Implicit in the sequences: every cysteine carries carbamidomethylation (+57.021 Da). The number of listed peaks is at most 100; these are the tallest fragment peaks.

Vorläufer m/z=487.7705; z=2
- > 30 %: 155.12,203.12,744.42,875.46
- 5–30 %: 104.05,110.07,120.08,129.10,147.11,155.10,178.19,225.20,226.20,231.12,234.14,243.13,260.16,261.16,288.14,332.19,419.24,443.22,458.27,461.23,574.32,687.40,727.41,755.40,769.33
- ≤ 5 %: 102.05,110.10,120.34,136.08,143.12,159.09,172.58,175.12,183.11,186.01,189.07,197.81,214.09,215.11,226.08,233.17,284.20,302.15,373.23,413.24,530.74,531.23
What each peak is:
102.05,Imm-E
104.05,Imm-M
129.10,y1-H2O
147.11,y1
189.07,internal MG
203.12,a2
231.12,b2
243.13,internal IE
284.20,internal GLI
288.14,b3
302.15,internal MGL
332.19,y3
413.24,internal GLIE
443.22,y4-H2O
461.23,y4
574.32,y5
687.40,y6
744.42,y7
875.46,y8
Shortlist:
#1 VMGLIEGQK (weak)
#2 VMGLLEGQK (weak)
Leucine and isoleucine cannot be told apart here.

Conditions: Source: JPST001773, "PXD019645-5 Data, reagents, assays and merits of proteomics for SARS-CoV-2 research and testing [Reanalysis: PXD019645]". Digested with trypsin. Spectra were acquired on Orbitrap Fusion Lumos.